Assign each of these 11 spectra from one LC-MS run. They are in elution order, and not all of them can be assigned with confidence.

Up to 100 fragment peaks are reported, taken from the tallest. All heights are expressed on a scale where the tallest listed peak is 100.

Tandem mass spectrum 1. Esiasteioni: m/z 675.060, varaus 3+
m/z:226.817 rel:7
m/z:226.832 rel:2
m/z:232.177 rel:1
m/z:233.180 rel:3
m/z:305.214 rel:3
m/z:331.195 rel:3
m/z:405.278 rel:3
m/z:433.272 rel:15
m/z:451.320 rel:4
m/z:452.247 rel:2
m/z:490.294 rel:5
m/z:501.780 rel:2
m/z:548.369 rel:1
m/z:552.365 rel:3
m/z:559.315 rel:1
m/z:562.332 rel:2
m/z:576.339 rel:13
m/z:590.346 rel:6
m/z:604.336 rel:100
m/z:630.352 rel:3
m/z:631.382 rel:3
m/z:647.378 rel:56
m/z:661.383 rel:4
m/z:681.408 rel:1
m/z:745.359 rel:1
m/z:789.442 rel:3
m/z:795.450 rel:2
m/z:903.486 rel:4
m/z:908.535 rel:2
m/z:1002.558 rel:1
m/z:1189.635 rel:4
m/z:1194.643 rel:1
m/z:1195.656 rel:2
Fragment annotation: 305.214 (tag ion) | 451.320 (y1) | 552.365 (y2) | 590.346 (b3) | 661.383 (b4) | 681.408 (y3) | 789.442 (b5) | 795.450 (y4) | 903.486 (b6) | 908.535 (y5) | 1002.558 (b7)
Putative peptide: (+304.21)-AS(+27.99)VAQNVILNETK(+304.21)
Posterior probability: 0.40
Other contenders: something else [0.60]

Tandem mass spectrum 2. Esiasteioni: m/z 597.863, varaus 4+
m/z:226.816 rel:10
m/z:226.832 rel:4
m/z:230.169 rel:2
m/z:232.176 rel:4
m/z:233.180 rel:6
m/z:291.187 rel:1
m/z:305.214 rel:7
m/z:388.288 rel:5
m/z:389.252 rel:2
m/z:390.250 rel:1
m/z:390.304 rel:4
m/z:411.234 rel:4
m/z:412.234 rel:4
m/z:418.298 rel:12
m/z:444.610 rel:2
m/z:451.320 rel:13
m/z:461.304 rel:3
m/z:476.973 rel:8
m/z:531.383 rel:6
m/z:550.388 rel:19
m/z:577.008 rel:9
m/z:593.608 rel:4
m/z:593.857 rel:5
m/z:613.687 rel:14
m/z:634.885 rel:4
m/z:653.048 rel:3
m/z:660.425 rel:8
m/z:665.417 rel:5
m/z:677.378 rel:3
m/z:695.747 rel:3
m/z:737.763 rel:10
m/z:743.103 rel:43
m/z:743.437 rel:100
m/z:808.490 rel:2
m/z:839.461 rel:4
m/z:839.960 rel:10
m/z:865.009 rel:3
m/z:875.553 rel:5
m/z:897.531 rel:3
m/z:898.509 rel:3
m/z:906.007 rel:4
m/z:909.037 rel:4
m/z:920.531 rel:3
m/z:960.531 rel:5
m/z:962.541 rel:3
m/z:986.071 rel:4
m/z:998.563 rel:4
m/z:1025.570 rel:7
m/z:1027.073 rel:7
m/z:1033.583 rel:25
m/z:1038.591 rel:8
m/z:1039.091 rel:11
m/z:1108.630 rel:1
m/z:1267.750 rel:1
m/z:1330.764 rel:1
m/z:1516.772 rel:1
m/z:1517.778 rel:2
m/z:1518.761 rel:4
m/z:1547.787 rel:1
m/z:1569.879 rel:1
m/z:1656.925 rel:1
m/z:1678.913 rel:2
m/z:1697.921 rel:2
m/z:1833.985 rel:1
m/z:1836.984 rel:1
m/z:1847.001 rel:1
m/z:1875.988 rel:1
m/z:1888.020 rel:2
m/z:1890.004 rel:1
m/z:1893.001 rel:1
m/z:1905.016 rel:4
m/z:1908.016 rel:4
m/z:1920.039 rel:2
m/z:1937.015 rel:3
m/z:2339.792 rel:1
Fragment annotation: 305.214 (tag ion) | 390.304 (a1) | 418.298 (b1) | 451.320 (y1) | 476.973 (y7^3) | 531.383 (b2) | 550.388 (y2) | 577.008 (y10^3) | 593.608 (parent-17^4) | 593.857 (parent-17^4+i) | 660.425 (b3) | 665.417 (y6^2) | 865.009 (y10^2) | 897.531 (y5) | 920.531 (y11-18^2) | 960.531 (b6) | 986.071 (y12^2)
Putative peptide: (+304.21)-ILENGEVK(+304.21)PLDVK(+304.21) and a sodium ion in place of a proton (+21.982 Da), position not fixed by the fragments
Posterior probability: 0.90

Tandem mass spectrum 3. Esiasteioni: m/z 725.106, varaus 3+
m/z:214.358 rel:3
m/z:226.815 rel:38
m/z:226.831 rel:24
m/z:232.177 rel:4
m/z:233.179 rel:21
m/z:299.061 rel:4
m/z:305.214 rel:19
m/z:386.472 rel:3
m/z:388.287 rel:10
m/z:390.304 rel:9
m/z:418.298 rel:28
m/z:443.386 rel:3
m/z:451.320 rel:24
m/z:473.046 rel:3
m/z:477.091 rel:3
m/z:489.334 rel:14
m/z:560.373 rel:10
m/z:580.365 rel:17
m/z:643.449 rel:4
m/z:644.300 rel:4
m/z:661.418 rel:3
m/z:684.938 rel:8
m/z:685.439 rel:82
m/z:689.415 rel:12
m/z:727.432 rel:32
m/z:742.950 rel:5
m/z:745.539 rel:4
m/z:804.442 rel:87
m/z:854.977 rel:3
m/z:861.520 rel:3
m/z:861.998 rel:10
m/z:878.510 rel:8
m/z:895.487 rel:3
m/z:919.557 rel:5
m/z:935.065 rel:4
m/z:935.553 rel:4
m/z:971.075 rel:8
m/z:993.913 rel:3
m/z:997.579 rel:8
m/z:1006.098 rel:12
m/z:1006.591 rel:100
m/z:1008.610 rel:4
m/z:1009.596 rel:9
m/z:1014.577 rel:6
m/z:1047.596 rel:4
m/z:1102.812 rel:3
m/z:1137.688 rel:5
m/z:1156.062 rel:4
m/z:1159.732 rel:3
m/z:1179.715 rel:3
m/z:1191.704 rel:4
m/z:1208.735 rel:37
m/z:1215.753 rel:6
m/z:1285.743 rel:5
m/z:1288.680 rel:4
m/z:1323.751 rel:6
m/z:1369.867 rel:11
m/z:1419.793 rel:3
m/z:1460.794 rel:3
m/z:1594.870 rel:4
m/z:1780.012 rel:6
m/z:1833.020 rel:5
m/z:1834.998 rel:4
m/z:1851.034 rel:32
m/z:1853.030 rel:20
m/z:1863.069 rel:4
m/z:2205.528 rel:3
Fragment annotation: 305.214 (tag ion) | 390.304 (a1) | 418.298 (b1) | 451.320 (y1) | 489.334 (b2) | 560.373 (b3) | 580.365 (y2) | 643.449 (int PLK(+304.21)) | 661.418 (a4) | 685.439 (y6^2) | 689.415 (b4) | 727.432 (y3) | 742.950 (y7^2) | 804.442 (b5) | 861.998 (b10^2) | 878.510 (y10^2) | 919.557 (int PLK(+304.21)FE) | 1014.577 (b7) | 1159.732 (y4) | 1369.867 (y6)
Putative peptide: (+304.21)-LAAQ(+0.98)DPLK(+304.21)FEK(+304.21)
Posterior probability: 0.99
Formula: C82[13C]21H168N16[15N]6O27

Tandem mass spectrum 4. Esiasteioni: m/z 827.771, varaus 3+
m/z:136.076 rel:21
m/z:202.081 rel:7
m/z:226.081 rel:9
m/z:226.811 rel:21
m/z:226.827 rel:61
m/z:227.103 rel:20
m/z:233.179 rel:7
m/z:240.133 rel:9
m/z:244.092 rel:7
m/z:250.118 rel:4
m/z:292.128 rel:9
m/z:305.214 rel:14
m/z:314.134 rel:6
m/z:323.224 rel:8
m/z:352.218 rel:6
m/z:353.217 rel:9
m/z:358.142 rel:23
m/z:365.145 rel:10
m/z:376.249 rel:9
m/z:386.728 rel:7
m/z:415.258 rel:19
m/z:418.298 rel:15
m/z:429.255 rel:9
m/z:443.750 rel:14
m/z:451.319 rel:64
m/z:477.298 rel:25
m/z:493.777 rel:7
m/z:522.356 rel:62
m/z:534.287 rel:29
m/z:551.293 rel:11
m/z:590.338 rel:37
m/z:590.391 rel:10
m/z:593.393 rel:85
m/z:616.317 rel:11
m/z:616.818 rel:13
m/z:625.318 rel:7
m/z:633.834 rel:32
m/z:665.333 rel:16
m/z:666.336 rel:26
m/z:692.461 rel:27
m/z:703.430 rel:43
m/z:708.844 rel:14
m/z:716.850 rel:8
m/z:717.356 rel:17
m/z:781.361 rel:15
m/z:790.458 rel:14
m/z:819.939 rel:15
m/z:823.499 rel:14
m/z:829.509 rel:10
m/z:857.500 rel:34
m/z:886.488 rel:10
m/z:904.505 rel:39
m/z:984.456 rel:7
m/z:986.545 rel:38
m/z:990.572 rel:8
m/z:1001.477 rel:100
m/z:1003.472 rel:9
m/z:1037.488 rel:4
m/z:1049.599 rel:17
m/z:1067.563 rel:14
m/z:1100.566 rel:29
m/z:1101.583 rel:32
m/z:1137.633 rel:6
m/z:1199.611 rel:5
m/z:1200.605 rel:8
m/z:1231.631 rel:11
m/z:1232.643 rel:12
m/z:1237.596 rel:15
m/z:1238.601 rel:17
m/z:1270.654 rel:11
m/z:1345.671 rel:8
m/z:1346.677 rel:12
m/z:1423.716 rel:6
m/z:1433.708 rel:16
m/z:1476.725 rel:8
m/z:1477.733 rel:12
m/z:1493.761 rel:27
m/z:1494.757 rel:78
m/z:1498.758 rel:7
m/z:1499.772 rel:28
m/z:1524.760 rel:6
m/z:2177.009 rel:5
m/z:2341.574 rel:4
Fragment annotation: 305.214 (tag ion) | 314.134 (int SPE) | 358.142 (int PEM) | 376.249 (b1) | 451.319 (y1) | 477.298 (b2) | 522.356 (y2) | 593.393 (y3) | 692.461 (y4) | 823.499 (y5) | 829.509 (a6) | 857.500 (b6) | 986.545 (b7) | 1049.599 (y7) | 1231.631 (b9) | 1232.643 (b9+i) | 1345.671 (b10) | 1346.677 (b10+i) | 1477.733 (y11-18)
Putative peptide: (+304.21)-ATID(-18.01)GLENMNSPEMVAAK(+304.21)
Posterior probability: 0.85
Other contenders: something else [0.15]
Formula: C94[13C]14H179N23[15N]4O34S2

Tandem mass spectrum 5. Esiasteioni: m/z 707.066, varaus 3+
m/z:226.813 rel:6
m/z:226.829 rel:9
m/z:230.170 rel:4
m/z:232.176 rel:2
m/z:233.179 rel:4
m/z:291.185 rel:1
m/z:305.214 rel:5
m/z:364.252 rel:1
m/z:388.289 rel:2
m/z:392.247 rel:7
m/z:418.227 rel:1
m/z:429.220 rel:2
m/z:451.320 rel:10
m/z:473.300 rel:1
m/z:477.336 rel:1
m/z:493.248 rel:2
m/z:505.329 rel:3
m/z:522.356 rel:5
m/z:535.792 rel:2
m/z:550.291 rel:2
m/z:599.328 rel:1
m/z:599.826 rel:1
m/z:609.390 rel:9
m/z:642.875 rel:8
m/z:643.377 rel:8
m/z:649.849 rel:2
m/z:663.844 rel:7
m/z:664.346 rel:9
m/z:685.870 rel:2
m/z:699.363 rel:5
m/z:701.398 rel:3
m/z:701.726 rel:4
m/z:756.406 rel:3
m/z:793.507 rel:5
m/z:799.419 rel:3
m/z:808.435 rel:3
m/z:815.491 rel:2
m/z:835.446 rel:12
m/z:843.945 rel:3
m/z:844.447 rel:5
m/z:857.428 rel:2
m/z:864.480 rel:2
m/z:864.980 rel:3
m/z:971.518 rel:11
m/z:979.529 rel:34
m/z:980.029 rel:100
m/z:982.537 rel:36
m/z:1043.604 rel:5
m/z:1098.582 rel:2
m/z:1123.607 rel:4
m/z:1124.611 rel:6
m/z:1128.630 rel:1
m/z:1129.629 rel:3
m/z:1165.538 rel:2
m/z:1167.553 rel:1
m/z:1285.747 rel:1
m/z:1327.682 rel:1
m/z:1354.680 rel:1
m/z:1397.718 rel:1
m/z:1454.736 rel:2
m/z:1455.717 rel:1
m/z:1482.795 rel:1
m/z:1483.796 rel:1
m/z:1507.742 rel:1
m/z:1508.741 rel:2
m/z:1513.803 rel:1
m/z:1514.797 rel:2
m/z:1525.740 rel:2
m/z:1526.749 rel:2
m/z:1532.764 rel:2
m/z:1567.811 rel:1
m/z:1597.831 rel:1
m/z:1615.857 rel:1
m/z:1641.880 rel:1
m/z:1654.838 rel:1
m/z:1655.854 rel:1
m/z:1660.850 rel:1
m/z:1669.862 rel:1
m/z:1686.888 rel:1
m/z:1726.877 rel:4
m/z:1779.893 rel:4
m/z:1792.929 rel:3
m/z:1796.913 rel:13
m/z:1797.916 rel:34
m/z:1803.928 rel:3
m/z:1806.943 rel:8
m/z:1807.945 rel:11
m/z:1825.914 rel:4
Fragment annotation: 305.214 (tag ion) | 364.252 (a1) | 392.247 (b1) | 451.320 (y1) | 477.336 (a2) | 505.329 (b2) | 522.356 (y2) | 609.390 (y3) | 701.398 (parent-17^3) | 701.726 (parent-17^3+i) | 793.507 (y5) | 799.419 (y12-17^2) | 857.428 (b5) | 864.480 (y13^2) | 1098.582 (b7) | 1397.718 (b10) | 1513.803 (y11) | 1597.831 (b12)
Putative peptide: (+304.21)-SLTNDQIVEALSAK(+304.21) plus a sodium ion in place of a proton (+21.982 Da), site not determined
Posterior probability: 0.40
Other contenders: something else [0.60]

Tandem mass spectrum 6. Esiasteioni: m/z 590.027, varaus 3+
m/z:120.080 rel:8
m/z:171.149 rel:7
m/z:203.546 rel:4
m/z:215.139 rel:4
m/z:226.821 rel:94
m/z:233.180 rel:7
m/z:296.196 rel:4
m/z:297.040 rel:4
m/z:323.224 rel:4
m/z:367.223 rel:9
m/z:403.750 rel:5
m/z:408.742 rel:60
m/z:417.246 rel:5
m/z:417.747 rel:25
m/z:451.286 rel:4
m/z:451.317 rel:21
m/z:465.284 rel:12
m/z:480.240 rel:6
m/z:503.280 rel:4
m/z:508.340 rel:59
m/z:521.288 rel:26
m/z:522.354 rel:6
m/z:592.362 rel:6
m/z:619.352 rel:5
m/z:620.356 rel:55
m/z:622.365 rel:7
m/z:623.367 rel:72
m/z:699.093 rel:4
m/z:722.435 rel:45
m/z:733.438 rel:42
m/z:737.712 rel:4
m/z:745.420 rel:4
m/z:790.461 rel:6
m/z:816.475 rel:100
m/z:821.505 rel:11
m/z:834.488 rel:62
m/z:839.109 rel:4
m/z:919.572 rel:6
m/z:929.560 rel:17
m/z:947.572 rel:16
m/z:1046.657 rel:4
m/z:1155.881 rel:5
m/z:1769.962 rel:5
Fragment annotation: 215.139 (int LT) | 451.317 (y1) | 503.280 (b2-18) | 508.340 (y2) | 521.288 (b2) | 592.362 (a3) | 620.356 (b3) | 623.367 (y3) | 722.435 (y4) | 733.438 (b4) | 816.475 (b5-18) | 821.505 (y5) | 834.488 (b5) | 919.572 (a6) | 929.560 (b6-18) | 947.572 (b6)
Putative peptide: (+304.21)-SEVLTIVVDGK(+304.21)
Posterior probability: 0.99
Formula: C67[13C]14H140N14[15N]4O24

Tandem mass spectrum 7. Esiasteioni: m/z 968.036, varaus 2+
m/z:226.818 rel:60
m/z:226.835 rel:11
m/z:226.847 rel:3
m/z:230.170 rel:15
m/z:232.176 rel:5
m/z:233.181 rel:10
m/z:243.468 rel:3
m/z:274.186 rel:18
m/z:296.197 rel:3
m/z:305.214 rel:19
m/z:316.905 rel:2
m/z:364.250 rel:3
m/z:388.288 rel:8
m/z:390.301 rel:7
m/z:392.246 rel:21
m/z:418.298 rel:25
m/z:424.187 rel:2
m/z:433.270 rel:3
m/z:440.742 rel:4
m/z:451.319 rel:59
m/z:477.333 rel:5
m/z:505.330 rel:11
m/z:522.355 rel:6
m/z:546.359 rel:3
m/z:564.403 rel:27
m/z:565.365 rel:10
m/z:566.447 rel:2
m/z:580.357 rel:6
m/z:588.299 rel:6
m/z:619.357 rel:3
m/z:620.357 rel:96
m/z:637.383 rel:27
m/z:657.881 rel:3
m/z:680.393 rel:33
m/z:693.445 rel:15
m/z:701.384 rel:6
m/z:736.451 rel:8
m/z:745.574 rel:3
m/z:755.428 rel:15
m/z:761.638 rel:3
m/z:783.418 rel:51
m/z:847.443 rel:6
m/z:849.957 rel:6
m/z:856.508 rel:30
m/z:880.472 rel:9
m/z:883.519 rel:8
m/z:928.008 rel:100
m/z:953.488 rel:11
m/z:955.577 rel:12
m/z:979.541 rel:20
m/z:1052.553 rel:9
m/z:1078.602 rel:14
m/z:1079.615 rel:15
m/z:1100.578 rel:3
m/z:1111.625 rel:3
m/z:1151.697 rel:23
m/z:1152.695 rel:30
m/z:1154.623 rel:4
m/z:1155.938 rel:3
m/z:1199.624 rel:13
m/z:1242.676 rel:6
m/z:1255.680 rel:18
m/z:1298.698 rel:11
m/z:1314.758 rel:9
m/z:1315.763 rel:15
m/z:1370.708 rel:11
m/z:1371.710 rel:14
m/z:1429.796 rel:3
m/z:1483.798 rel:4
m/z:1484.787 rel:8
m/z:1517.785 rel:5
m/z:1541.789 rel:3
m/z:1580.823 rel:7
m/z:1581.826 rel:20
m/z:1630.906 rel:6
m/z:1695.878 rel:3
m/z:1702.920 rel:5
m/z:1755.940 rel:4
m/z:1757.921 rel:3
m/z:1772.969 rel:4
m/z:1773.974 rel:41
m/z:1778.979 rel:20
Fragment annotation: 305.214 (tag ion) | 390.301 (a1) | 418.298 (b1) | 451.319 (y1) | 565.365 (b2) | 580.357 (y2) | 620.357 (y3-17) | 637.383 (y3) | 680.393 (b3) | 736.451 (y4) | 883.519 (y5) | 953.488 (b6) | 1052.553 (b7) | 1111.625 (y7) | 1199.624 (b8) | 1255.680 (y9) | 1298.698 (b9) | 1370.708 (y10) | 1371.710 (y10+i) | 1517.785 (y11)
Putative peptide: (+304.21)-LFN(+0.98)GSEVFVGEK(+304.21)
Posterior probability: 0.99
Formula: C77[13C]14H141N15[15N]4O26

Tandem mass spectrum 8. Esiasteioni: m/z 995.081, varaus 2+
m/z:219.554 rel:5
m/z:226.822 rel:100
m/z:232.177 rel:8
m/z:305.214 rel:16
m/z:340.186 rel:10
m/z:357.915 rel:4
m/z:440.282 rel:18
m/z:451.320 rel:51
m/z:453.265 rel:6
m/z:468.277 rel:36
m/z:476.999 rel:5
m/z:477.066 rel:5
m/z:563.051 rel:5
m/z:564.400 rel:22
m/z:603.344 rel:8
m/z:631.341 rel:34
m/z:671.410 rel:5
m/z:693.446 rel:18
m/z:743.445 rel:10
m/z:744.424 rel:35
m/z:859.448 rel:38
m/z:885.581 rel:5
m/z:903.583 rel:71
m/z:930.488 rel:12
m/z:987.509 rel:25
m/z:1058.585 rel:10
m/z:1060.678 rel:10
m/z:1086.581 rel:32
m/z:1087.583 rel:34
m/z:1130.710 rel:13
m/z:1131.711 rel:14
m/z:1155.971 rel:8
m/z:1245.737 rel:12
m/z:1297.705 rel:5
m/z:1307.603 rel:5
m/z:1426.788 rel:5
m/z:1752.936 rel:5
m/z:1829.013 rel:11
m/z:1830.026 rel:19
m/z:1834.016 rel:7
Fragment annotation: 305.214 (tag ion) | 340.186 (int PIE) | 440.282 (a1) | 451.320 (y1) | 468.277 (b1) | 564.400 (y2) | 603.344 (a2) | 631.341 (b2) | 693.446 (y3) | 744.424 (b3) | 859.448 (b4) | 903.583 (y5) | 930.488 (b5) | 987.509 (b6) | 1058.585 (a7) | 1086.581 (b7) | 1087.583 (b7+i) | 1130.710 (y8) | 1131.711 (y8+i) | 1245.737 (y9)
Putative peptide: (+304.21)-YYLN(+0.98)AGVPIEIK(+304.21)
Posterior probability: 0.99
Formula: C82[13C]14H151N15[15N]4O25

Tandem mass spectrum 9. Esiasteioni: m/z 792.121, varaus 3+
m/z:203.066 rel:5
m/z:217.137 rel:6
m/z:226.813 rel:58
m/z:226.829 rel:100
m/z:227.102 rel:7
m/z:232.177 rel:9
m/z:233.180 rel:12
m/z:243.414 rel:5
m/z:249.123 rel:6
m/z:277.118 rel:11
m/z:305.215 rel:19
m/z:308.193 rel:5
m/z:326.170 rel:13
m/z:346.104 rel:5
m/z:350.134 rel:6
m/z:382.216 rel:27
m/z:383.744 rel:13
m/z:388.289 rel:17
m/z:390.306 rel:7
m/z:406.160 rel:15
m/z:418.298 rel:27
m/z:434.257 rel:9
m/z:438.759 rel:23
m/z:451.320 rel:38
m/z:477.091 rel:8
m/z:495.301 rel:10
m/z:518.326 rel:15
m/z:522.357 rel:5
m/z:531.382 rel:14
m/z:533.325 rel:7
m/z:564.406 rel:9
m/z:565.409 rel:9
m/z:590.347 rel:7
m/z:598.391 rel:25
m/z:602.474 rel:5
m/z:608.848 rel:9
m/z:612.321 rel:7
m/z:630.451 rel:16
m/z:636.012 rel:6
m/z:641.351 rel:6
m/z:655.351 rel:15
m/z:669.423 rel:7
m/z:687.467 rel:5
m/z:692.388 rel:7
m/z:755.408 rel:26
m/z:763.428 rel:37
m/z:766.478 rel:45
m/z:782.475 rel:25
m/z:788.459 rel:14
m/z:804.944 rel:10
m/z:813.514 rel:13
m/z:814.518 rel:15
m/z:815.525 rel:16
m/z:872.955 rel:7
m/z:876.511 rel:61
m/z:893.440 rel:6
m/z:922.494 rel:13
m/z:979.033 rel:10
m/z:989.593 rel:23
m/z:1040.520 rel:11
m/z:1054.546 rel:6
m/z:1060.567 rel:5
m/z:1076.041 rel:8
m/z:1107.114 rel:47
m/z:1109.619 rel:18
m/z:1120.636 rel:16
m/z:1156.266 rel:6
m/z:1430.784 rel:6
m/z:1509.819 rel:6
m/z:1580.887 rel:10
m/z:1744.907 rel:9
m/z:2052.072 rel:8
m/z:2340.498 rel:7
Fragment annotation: 305.215 (tag ion) | 383.744 (y4^2) | 390.306 (a1) | 418.298 (b1) | 451.320 (y1) | 531.382 (b2) | 598.391 (y2) | 608.848 (y8^2) | 630.451 (b3) | 669.423 (y3) | 687.467 (b4) | 766.478 (y4) | 815.525 (b5) | 872.955 (y13^2) | 922.494 (y14^2) | 979.033 (y15^2) | 1430.784 (y10) | 1509.819 (b11) | 1744.907 (y13)
Putative peptide: (+304.21)-ILVGQEVDEVTVPAFK(+304.21) plus a sodium ion in place of a proton (+21.982 Da), site not determined
Posterior probability: 0.90

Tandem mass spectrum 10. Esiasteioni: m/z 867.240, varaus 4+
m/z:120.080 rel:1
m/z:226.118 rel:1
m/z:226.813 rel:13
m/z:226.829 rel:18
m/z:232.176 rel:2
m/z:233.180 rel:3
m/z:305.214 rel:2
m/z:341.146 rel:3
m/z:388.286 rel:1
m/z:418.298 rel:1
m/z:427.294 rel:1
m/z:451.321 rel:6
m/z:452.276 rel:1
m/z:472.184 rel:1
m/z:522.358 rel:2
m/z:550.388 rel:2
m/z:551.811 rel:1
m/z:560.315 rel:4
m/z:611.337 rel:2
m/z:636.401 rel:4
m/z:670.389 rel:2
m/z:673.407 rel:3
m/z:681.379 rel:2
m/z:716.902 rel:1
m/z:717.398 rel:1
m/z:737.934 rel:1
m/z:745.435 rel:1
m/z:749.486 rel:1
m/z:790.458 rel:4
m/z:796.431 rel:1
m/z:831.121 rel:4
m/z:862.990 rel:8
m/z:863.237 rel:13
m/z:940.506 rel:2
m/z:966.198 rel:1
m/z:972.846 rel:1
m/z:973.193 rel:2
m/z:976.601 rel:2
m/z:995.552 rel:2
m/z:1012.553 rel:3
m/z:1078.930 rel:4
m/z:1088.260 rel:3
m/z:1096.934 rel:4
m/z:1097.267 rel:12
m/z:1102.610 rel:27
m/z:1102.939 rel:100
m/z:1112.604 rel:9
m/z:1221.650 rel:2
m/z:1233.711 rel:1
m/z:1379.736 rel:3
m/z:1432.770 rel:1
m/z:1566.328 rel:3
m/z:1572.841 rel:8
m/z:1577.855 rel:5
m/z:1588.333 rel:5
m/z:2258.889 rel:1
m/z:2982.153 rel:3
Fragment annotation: 120.080 (imm F) | 305.214 (tag ion) | 451.321 (y1) | 550.388 (y2) | 551.811 (b5-17^2) | 560.315 (b5^2) | 673.407 (y9^2) | 681.379 (b7^2) | 716.902 (b8^2) | 717.398 (b8^2+i) | 737.934 (y10^2) | 862.990 (parent-17^4) | 863.237 (parent-17^4+i) | 972.846 (b21^3) | 976.601 (y6) | 1102.610 (b5-17) | 1432.770 (b8)
Putative peptide: (+304.21)-SGK(+304.21)SELEAFEVALENVRPTVEVK(+304.21) plus a sodium ion in place of a proton (+21.982 Da), site not determined
Posterior probability: 0.40
Other contenders: something else [0.60]

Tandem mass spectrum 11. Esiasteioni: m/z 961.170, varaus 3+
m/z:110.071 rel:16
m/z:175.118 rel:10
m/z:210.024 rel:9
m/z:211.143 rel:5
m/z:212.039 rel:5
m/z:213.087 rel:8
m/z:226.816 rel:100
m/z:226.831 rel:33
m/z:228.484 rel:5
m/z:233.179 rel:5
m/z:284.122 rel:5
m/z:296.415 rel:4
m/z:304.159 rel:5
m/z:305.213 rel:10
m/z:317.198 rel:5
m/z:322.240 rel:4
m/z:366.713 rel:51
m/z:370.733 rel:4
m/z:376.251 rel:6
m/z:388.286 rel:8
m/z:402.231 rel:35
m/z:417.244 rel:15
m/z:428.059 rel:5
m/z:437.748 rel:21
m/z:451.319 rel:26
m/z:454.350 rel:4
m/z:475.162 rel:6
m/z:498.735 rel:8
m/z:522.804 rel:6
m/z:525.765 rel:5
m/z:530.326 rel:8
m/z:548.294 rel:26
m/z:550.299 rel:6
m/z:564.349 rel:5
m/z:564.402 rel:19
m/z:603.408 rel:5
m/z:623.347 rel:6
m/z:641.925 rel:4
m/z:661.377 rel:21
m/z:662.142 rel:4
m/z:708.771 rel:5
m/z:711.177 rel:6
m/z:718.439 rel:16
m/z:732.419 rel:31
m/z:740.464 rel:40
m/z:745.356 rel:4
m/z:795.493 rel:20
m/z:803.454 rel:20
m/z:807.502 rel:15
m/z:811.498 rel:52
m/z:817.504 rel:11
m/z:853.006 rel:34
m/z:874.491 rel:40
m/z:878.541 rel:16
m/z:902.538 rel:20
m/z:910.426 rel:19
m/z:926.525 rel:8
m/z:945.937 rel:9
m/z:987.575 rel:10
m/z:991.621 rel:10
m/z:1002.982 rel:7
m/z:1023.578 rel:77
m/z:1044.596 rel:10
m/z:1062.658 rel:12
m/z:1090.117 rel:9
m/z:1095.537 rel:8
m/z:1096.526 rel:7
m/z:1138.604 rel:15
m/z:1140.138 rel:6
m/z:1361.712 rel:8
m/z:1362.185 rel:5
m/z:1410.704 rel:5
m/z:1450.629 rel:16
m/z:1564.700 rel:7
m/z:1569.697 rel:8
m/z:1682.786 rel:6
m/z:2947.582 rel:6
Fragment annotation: 110.071 (imm H) | 305.213 (tag ion) | 451.319 (y1) | 564.402 (y2) | 623.347 (b2) | 807.502 (y4) | 878.541 (y5) | 910.426 (b13^2) | 945.937 (b14^2) | 991.621 (y6) | 1062.658 (y7) | 1095.537 (b7) | 1569.697 (b11) | 1682.786 (b12)
Putative peptide: (+304.21)-W(+3.99)QDGNSVTEEDIHALAGWLK(+304.21)
Posterior probability: 0.40
Other contenders: something else [0.60]

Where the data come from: Proteins were cut into peptides with trypsin. The peptides were measured on Orbitrap Fusion Lumos.